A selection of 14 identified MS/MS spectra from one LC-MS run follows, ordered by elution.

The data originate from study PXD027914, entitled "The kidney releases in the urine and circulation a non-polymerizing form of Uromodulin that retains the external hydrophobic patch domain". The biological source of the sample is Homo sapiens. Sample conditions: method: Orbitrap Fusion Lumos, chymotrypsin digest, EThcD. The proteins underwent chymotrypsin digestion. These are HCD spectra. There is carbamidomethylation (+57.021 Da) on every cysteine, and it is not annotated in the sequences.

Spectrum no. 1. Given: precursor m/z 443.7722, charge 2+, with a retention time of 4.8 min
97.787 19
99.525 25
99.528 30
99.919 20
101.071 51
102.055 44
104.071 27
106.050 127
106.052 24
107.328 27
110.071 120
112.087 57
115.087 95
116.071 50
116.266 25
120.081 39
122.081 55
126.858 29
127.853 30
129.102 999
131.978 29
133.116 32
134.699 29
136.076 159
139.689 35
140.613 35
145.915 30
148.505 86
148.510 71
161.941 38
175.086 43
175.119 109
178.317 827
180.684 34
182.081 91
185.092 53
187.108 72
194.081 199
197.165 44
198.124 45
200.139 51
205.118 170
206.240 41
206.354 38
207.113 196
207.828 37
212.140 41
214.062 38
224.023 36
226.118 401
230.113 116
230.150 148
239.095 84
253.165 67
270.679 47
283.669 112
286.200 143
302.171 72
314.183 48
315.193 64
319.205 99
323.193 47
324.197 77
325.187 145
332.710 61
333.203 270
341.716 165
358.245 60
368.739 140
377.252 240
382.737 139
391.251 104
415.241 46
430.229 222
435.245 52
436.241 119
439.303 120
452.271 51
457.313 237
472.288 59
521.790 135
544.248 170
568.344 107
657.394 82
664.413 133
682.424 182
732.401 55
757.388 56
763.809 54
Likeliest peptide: TKKVPQVS (99%)
Chemical formula: C39H71N11O12 | Precursor error: +1.7 ppm | From protein: Albumin (ALB, P02768) | Neutral mass: 885.530 Da
Assigned peaks:
- y1+, 106.050
- y2+, 205.118
- y4+, 430.229
- y6+, 657.394
- b2+, 230.150
- b3+, 358.245
- b4+, 457.313
- b6+, 682.424
- b6++, 341.716
- b7++, 391.251
- y2-H2O+, 187.108
- b2-H2O+, 212.140
- b4-H2O+, 439.303
- b6-H2O+, 664.413
- b6-H2O++, 332.710
- b6-NH3++, 333.203
- b7-NH3++, 382.737
- internal-VPQ, 325.187
- Imm-Q, 101.071

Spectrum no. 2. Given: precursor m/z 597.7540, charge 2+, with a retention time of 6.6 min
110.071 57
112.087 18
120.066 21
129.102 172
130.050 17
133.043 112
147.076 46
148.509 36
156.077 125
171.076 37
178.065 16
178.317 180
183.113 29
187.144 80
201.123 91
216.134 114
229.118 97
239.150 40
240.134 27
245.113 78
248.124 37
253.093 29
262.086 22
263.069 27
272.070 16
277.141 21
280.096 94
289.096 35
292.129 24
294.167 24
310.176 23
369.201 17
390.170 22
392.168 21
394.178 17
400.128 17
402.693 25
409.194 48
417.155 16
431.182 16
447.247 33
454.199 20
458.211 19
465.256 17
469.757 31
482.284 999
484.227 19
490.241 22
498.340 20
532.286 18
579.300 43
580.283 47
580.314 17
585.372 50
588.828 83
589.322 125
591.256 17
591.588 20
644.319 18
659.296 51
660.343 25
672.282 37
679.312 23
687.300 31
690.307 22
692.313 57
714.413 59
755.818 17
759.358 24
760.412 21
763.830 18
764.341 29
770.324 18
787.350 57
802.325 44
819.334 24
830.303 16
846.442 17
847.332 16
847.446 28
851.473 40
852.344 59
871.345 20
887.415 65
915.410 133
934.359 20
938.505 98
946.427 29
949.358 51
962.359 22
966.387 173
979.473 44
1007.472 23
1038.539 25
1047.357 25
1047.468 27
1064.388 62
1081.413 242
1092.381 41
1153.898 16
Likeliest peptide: IDNCRQQCT (99%)
Chemical formula: C44H75N17O18S2 | Precursor error: +1.4 ppm | From protein: IgGFc-binding protein (FCGBP, Q9Y6R7) | Neutral mass: 1193.493 Da
Assigned peaks:
- y1+, 120.066
- y2+, 280.096
- y5+, 692.313
- y6+, 852.344
- y7+, 966.387
- y8+, 1081.413
- b2+, 229.118
- b5+, 659.296
- b6+, 787.350
- b6++, 394.178
- b7+, 915.410
- b7++, 458.211
- y2-H2O+, 262.086
- y7-NH3+, 949.358
- y8-NH3+, 1064.388
- b6-NH3+, 770.324
- a2+, 201.123
- a6+, 759.358
- a7+, 887.415
- internal-QQC, 417.155
- internal-NCR, 431.182
- Imm-R-NH3, 112.087
- Imm-C(cam), 133.043

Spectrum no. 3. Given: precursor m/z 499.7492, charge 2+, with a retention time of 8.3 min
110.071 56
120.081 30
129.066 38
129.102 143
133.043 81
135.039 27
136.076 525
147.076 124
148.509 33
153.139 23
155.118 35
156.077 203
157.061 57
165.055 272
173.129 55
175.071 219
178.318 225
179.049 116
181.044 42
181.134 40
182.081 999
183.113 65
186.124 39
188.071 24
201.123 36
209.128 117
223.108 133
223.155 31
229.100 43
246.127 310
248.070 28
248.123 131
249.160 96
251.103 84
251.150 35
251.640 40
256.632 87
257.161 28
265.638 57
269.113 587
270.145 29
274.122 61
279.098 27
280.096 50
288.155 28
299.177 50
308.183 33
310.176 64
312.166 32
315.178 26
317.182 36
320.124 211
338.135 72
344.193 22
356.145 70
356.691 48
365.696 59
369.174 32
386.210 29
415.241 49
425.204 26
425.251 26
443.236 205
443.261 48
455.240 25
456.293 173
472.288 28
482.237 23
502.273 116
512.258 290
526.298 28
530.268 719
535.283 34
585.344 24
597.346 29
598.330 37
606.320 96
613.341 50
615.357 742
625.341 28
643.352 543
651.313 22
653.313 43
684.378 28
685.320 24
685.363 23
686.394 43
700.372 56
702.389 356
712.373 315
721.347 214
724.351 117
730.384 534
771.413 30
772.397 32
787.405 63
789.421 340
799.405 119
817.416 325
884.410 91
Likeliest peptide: RASQSISSY (99%)
Chemical formula: C41H67N13O16 | Precursor error: +1.0 ppm | From protein: Immunoglobulin kappa variable 1-39 (IGKV1-39, P01597) | Neutral mass: 997.484 Da
Assigned peaks:
- y1+, 182.081
- y2+, 269.113
- y3+, 356.145
- b3+, 315.178
- b4+, 443.236
- b5+, 530.268
- b5++, 265.638
- b6+, 643.352
- b7+, 730.384
- b7++, 365.696
- b8+, 817.416
- y2-H2O+, 251.103
- y3-H2O+, 338.135
- b5-H2O+, 512.258
- b5-H2O++, 256.632
- b6-H2O+, 625.341
- b7-H2O+, 712.373
- b7-H2O++, 356.691
- b8-H2O+, 799.405
- a4+, 415.241
- a5+, 502.273
- a6+, 615.357
- a7+, 702.389
- a8+, 789.421
- internal-SS-CO, 147.076
- internal-SS-H2O, 157.061
- internal-SI-CO, 173.129
- internal-SS, 175.071
- internal-SI-H2O, 183.113
- internal-SI, 201.123
- internal-SIS-H2O, 270.145
- internal-SIS, 288.155
- Imm-Y, 136.076

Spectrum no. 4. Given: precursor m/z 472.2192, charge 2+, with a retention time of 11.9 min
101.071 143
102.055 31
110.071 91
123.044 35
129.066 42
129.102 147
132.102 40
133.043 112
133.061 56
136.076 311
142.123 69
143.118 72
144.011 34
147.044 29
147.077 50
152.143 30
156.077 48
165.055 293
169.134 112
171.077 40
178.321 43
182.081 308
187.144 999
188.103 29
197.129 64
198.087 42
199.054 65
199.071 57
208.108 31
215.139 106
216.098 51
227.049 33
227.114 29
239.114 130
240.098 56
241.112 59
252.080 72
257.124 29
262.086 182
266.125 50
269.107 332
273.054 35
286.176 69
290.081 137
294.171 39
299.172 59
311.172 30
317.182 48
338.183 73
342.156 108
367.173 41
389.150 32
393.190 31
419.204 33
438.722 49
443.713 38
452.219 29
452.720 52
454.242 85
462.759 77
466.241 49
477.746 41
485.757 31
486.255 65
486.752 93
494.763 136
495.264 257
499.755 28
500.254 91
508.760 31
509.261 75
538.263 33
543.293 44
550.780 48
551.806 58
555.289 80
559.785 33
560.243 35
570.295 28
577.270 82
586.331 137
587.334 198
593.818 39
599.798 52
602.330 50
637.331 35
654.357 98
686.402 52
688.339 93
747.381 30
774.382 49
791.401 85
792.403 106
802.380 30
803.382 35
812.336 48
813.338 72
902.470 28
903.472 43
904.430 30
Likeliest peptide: CEVTHQGL (90%)
Chemical formula: C38H62N12O14S | Precursor error: +1.0 ppm | Neutral mass: 942.424 Da
Assigned peaks:
- y1+, 132.102
- y3+, 317.182
- y4+, 454.242
- y5+, 555.289
- y6+, 654.357
- b2+, 290.081
- b3+, 389.150
- b7+, 812.336
- y3-H2O+, 299.172
- y5-NH3+, 538.263
- y6-NH3+, 637.331
- a1+, 133.043
- a2+, 262.086
- Imm-Q, 101.071
- Imm-E, 102.055
- Imm-H, 110.071

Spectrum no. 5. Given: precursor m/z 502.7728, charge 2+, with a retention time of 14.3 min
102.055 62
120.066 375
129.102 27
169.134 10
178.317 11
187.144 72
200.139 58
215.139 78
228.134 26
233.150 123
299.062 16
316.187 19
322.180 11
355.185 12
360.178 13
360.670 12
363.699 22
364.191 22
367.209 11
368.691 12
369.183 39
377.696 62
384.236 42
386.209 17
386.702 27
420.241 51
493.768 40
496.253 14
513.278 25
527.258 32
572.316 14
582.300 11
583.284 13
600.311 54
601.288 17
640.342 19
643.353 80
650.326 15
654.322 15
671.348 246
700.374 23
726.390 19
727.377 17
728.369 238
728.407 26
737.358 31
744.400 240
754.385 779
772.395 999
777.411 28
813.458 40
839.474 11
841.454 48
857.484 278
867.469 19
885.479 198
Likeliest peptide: NLRESATIT (99%)
Chemical formula: C41H73N13O16 | Precursor error: +1.2 ppm | Neutral mass: 1003.531 Da
Assigned peaks:
- y1+, 120.066
- y2+, 233.150
- y7+, 777.411
- b2+, 228.134
- b3+, 384.236
- b4+, 513.278
- b5+, 600.311
- b6+, 671.348
- b7+, 772.395
- b7++, 386.702
- b8+, 885.479
- y1-H2O+, 102.055
- y2-H2O+, 215.139
- y3-H2O+, 316.187
- b3-NH3+, 367.209
- b4-NH3+, 496.253
- b5-H2O+, 582.300
- b5-NH3+, 583.284
- b6-NH3+, 654.322
- b7-H2O+, 754.385
- b7-H2O++, 377.696
- b8-H2O+, 867.469
- a2+, 200.139
- a5+, 572.316
- a6+, 643.353
- a7+, 744.400
- a8+, 857.484
- precursor-H2O++, 493.768

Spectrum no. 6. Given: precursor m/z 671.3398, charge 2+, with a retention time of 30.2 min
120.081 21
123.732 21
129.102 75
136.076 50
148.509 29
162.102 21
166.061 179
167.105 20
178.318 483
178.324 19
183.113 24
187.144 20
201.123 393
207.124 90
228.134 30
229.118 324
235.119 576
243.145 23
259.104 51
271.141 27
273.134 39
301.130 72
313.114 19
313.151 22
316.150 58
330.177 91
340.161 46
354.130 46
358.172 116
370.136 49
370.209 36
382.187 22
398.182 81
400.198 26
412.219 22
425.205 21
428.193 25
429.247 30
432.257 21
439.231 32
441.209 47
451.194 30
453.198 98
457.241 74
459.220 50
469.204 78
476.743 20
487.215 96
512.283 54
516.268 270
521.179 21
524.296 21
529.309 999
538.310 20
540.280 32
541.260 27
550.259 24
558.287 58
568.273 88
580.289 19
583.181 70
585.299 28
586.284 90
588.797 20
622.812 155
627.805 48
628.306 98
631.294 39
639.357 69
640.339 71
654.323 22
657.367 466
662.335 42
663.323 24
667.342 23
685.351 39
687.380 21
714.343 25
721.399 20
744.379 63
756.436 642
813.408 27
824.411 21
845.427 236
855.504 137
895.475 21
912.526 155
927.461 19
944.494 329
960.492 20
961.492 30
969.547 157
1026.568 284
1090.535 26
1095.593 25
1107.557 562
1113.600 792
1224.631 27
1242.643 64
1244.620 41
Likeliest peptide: PHYVTLDGHRF (99%)
Chemical formula: C62H88N18O16 | Precursor error: +1.8 ppm | From protein: IgGFc-binding protein (FCGBP, Q9Y6R7) | Neutral mass: 1340.665 Da
Assigned peaks:
- y4+, 516.268
- y5+, 631.294
- y5++, 316.150
- y6+, 744.379
- y7+, 845.427
- y8+, 944.494
- y9+, 1107.557
- y10+, 1244.620
- y10++, 622.812
- b2+, 235.119
- b3+, 398.182
- b10++, 588.797
- y8-NH3+, 927.461
- y9-NH3+, 1090.535
- b5-H2O+, 580.289
- a2+, 207.124
- precursor-H2O++, 662.335
- internal-HYV, 400.198
- Imm-F, 120.081
- Imm-Y, 136.076

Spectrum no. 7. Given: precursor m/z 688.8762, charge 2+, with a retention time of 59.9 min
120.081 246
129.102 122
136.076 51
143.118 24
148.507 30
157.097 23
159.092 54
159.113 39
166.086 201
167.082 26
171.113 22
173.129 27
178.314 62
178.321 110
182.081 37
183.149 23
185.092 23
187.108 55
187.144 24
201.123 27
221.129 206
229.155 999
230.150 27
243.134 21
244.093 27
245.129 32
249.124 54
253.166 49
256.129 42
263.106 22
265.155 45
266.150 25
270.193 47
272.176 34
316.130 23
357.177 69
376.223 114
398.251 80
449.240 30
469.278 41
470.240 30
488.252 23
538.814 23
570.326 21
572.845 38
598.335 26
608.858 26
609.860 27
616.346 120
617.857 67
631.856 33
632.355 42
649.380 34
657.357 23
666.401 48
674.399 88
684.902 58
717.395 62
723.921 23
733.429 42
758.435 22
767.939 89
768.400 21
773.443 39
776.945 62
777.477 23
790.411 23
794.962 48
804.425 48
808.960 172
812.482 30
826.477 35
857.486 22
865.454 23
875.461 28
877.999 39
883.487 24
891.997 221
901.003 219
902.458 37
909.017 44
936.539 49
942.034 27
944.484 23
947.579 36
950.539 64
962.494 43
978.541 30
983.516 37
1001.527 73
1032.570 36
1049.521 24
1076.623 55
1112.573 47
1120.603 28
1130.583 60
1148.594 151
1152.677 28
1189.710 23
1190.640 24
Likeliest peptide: VSSASTKGPSVFPL (90%)
Chemical formula: C62H101N15O20 | Precursor error: +2.3 ppm | From protein: Immunoglobulin gamma-1 heavy chain (P0DOX5) | Neutral mass: 1375.738 Da
Assigned peaks:
- y2+, 229.155
- y3+, 376.223
- y10+, 1032.570
- y12+, 1190.640
- b2+, 187.108
- b10+, 902.458
- b11+, 1001.527
- b12+, 1148.594
- y8-H2O+, 826.477
- b3-H2O+, 256.129
- b11-H2O+, 983.516
- b12-H2O+, 1130.583
- a2+, 159.113
- a12+, 1120.603
- Imm-F, 120.081

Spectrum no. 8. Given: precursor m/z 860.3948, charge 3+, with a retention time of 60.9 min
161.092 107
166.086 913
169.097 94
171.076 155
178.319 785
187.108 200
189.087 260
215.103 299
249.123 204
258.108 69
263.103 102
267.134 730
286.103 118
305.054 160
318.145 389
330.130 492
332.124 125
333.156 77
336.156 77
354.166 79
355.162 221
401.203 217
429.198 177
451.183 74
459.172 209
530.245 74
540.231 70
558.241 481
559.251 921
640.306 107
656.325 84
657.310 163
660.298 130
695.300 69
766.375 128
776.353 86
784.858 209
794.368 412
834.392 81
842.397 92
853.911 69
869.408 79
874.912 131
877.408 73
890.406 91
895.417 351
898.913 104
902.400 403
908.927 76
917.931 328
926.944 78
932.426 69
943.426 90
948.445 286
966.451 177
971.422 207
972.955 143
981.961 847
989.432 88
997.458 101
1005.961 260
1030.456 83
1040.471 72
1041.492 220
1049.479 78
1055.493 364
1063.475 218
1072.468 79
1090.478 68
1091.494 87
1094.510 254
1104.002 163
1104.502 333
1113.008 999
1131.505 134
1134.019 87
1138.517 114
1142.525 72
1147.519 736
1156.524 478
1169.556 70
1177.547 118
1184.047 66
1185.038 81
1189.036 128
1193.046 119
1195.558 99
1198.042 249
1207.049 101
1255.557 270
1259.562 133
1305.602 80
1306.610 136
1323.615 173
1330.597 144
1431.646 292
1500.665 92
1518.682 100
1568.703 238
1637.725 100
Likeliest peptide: VDDVEVHTAQTQPREEQFN[Deamidated]STF at M+1 (90%)
Chemical formula: C110H164N30O42 | Neutral mass: 2578.163 Da (M+1 peak)
Assigned peaks:
- y1+, 166.086
- y2+, 267.134
- y3+, 354.166
- y10+, 1255.557
- b2+, 215.103
- b3+, 330.130
- b4+, 429.198
- b5+, 558.241
- b6+, 657.310
- b7+, 794.368
- b8+, 895.417
- b9+, 966.451
- b10+, 1094.510
- b11+, 1195.558
- b12+, 1323.615
- b16++, 917.931
- b17++, 981.961
- b18++, 1055.493
- b19++, 1113.008
- b20++, 1156.524
- b21++, 1207.049
- y2-H2O+, 249.123
- y3-H2O+, 336.156
- y4-H2O+, 451.183
- b5-H2O+, 540.231
- b7-H2O+, 776.353
- b8-H2O+, 877.408
- b9-H2O+, 948.445
- b11-H2O+, 1177.547
- b12-H2O+, 1305.602
- b16-H2O++, 908.927
- b17-H2O++, 972.955
- b19-H2O++, 1104.002
- b19-NH3++, 1104.502
- b20-H2O++, 1147.519
- b21-H2O++, 1198.042
- a2+, 187.108
- a4+, 401.203
- a5+, 530.245
- a7+, 766.375
- internal-ST-CO, 161.092
- internal-ST-H2O, 171.076
- internal-ST, 189.087
- internal-EQ, 258.108
- internal-FN[Deamidated], 263.103
- internal-DDVE, 459.172
- internal-PREEQ, 640.306
- b12-H2O+ 13C, 1306.610

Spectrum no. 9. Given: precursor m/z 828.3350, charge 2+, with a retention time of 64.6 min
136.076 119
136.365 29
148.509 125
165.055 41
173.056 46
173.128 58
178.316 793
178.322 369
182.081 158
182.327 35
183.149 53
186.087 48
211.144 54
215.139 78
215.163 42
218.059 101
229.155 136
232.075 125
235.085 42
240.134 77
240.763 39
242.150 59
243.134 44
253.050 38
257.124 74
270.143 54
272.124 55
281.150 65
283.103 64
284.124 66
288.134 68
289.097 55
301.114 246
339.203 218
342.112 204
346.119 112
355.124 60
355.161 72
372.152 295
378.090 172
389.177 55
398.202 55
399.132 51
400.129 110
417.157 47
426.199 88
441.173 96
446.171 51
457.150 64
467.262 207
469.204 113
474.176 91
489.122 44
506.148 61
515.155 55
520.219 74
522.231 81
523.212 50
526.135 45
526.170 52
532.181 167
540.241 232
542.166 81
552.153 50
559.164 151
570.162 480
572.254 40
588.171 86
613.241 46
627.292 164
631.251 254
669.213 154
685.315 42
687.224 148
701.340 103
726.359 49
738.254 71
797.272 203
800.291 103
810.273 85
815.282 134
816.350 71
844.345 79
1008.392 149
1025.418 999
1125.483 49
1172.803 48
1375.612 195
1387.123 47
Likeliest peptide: N[Deamidated]GQACVPIQQCGCY (95%)
Chemical formula: C66H102N20O24S3 | Precursor error: +1.0 ppm | From protein: IgGFc-binding protein (FCGBP, Q9Y6R7) | Neutral mass: 1654.655 Da
Assigned peaks:
- y1+, 182.081
- y2+, 342.112
- y3+, 399.132
- y4+, 559.164
- y5+, 687.224
- y6+, 815.282
- y8+, 1025.418
- b2+, 173.056
- b3+, 301.114
- b4+, 372.152
- b5+, 532.181
- b6+, 631.251
- y8-NH3+, 1008.392
- b3-H2O+, 283.103
- b4-NH3+, 355.124
- b5-NH3+, 515.155
- b6-H2O+, 613.241
- internal-GQA, 257.124
- internal-PIQ, 339.203
- internal-QCG, 346.119
- internal-CGC, 378.090
- internal-QQC, 417.157
- internal-PIQQ, 467.262
- internal-QQCG, 474.176
- internal-QCGC, 506.148
- internal-PIQQC, 627.292
- Imm-Y, 136.076

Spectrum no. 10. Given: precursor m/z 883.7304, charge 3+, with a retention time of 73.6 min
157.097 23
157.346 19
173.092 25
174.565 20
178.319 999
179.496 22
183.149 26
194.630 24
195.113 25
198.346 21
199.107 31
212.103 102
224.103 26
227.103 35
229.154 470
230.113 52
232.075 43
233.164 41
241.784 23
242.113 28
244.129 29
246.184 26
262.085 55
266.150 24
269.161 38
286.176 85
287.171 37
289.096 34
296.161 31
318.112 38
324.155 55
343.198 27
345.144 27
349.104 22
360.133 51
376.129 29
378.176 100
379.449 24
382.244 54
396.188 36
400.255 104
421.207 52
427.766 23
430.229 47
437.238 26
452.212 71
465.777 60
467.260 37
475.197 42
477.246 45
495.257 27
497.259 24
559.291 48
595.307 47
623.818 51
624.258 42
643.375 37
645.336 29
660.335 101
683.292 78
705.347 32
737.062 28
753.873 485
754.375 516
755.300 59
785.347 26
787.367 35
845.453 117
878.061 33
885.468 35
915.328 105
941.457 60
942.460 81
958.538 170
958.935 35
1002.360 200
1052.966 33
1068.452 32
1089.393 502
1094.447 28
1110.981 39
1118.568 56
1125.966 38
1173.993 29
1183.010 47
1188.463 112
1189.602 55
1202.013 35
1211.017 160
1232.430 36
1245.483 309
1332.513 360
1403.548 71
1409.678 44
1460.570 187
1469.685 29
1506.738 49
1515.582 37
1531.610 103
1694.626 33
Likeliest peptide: GTKIKDAMICAGASGVSSCMGDSGGPL with a sodium ion in place of a proton (+21.982 Da); the site is not settled (90%)
From protein: Chymotrypsinogen A (P00766) | Neutral mass: 2648.169 Da
Assigned peaks:
- y2+, 229.154
- y3+, 286.176
- y4+, 343.198
- y5+, 430.229
- y7+, 624.258
- y8+, 755.300
- y9+, 915.328
- y10+, 1002.360
- y11+, 1089.393
- y12+, 1188.463
- y13+, 1245.483
- y14+, 1332.513
- y15+, 1403.548
- y16+, 1460.570
- y17+, 1531.610
- b3+, 287.171
- b4+, 400.255
- b6+, 643.375
- b8+, 845.453
- b9+, 958.538
- b10+, 1118.568
- b11+, 1189.602
- b11++, 595.307
- b12++, 623.818
- b25++, 1211.017
- b3-H2O+, 269.161
- b4-H2O+, 382.244
- b24-NH3++, 1173.993
- b25-H2O++, 1202.013
- precursor-NH3+++, 878.061
- internal-GV, 157.097
- internal-GGP, 212.103
- internal-CA, 232.075
- internal-KD, 244.129
- internal-CAG, 289.096
- internal-DAM, 318.112
- internal-CAGA, 360.133

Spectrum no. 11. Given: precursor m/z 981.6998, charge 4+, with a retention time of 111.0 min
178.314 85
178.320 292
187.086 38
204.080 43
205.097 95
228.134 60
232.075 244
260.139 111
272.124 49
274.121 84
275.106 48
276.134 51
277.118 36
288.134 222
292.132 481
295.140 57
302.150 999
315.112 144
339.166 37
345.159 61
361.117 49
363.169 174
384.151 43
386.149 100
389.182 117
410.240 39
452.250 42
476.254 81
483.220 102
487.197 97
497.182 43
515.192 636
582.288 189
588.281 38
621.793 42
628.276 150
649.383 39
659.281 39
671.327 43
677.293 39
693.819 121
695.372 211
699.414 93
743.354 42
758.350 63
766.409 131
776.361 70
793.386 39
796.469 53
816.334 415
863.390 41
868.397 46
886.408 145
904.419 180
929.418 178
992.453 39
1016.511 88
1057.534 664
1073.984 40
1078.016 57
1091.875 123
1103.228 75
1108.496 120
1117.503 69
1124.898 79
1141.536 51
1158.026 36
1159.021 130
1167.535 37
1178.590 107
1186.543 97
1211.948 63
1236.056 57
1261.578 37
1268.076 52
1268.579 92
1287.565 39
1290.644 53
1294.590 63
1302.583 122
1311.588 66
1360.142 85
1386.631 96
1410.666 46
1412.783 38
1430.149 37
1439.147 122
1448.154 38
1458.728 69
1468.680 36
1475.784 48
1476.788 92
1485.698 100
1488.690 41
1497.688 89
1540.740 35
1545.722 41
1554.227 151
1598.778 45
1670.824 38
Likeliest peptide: TWTPSSGKSAVQGPPERDLCGCYSVSSVLPGCAEPW at M+1 (90%)
Chemical formula: C169H256N46O56S3 | From protein: Immunoglobulin heavy constant alpha 1 (IGHA1, P01876) | Neutral mass: 3922.770 Da (M+1 peak)
Assigned peaks:
- y1+, 205.097
- y2+, 302.150
- y7+, 816.334
- y8+, 929.418
- y31+++, 1117.503
- b2+, 288.134
- b3+, 389.182
- b20++, 1078.016
- b22++, 1186.543
- b23++, 1268.076
- b24++, 1311.588
- b27++, 1448.154
- b28++, 1497.688
- b29++, 1554.227
- y1-H2O+, 187.086
- b24-H2O++, 1302.583
- b27-H2O++, 1439.147
- b28-H2O++, 1488.690
- b29-NH3++, 1545.722
- a2+, 260.139
- internal-PSS, 272.124
- internal-PGC, 315.112
- internal-CAE, 361.117
- internal-PGCA, 386.149
- internal-PGCAE, 515.192
- b23++ 13C, 1268.579

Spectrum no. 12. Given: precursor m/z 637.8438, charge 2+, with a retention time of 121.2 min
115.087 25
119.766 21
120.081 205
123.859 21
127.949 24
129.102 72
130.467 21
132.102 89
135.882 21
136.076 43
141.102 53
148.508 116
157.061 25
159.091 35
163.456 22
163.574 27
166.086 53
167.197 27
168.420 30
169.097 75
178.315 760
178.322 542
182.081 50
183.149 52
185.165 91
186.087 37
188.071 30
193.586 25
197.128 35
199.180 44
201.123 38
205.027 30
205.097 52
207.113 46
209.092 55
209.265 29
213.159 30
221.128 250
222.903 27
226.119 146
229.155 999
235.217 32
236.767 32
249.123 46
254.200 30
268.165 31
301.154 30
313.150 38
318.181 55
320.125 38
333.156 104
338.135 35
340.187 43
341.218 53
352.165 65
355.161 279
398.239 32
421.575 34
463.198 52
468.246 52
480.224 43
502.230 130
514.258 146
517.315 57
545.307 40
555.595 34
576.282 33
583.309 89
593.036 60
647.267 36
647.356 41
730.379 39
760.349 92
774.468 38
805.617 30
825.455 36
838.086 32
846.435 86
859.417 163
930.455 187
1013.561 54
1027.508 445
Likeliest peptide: LVQGFFPQEPL (99%)
Chemical formula: C62H91N13O16 | Precursor error: +1.9 ppm | Neutral mass: 1273.673 Da
Assigned peaks:
- y1+, 132.102
- y2+, 229.155
- y5+, 583.309
- y6+, 730.379
- b2+, 213.159
- b3+, 341.218
- b4+, 398.239
- b5+, 545.307
- y3-H2O+, 340.187
- y4-H2O+, 468.246
- a2+, 185.165
- a5+, 517.315
- internal-QGF, 333.156
- internal-GFF, 352.165
- internal-PQE, 355.161
- internal-QGFF, 480.224
- internal-FPQE, 502.230
- Imm-F, 120.081

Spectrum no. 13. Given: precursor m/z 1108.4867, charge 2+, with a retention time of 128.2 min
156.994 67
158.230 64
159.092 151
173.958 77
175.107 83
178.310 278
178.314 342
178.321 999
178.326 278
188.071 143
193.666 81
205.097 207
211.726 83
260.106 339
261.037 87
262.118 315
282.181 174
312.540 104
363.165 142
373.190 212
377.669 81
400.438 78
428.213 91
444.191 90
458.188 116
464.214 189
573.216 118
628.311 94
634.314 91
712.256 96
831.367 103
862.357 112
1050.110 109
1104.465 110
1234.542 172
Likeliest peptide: VCLPSASDDFAAGTTCVTTGW (90%)
Chemical formula: C94H142N24O34S2 | Precursor error: +1.2 ppm | From protein: Chymotrypsinogen A (P00766) | Neutral mass: 2214.959 Da
Assigned peaks:
- y1+, 205.097
- y2+, 262.118
- y3+, 363.165
- y4+, 464.214
- b2+, 260.106
- b3+, 373.190
- b6+, 628.311
- b12+, 1234.542
- internal-PSASD, 458.188
- internal-PSASDD, 573.216
- Imm-W, 159.092

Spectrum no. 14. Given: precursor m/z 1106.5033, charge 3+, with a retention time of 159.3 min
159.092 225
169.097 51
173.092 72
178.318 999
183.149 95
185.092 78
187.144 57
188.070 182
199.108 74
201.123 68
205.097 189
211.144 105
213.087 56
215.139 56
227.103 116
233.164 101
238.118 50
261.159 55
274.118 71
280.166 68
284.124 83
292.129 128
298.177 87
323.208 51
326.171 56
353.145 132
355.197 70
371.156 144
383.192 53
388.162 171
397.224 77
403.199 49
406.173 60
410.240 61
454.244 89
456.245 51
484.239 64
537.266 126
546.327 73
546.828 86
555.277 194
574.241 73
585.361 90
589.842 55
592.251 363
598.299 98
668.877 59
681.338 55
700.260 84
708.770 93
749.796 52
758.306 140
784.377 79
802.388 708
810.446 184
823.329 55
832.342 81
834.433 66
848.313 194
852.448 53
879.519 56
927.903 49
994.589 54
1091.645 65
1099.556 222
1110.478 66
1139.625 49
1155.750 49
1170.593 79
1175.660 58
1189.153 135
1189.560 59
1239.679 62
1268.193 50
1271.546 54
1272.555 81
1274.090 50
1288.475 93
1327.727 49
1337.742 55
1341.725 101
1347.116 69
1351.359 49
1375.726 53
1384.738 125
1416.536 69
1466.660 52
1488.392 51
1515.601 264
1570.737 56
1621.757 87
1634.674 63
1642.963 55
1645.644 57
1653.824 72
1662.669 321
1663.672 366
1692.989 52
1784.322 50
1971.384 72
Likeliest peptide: CGNMDRNPNNDQVFPN[Deamidated]GTLAPSIPIWGGSW at M+2 (90%)
Chemical formula: C144H211N41O46S2 | From protein: IgGFc-binding protein (FCGBP, Q9Y6R7) | Neutral mass: 3316.488 Da (M+2 peak)
Assigned peaks:
- y1+, 205.097
- y2+, 292.129
- y4+, 406.173
- y5+, 592.251
- y7+, 802.388
- y10+, 1099.556
- y11+, 1170.593
- y16+, 1653.824
- b7+, 848.313
- b11+, 1288.475
- b12+, 1416.536
- b12++, 708.770
- b13+, 1515.601
- b13++, 758.306
- b14+, 1662.669
- y2-H2O+, 274.118
- y4-H2O+, 388.162
- y5-H2O+, 574.241
- y7-H2O+, 784.377
- b12-NH3++, 700.260
- b13-NH3++, 749.796
- b14-NH3+, 1645.644
- b14-NH3++, 823.329
- a14+, 1634.674
- internal-PSI-H2O, 280.166
- internal-PSI, 298.177
- internal-PN[Deamidated]GT, 371.156
- internal-PIW, 397.224
- internal-PIWG, 454.244
- internal-PN[Deamidated]GTL, 484.239
- internal-PN[Deamidated]GTLA, 555.277
- internal-PIWGGS, 598.299
- Imm-W, 159.092
- b14+ 13C, 1663.672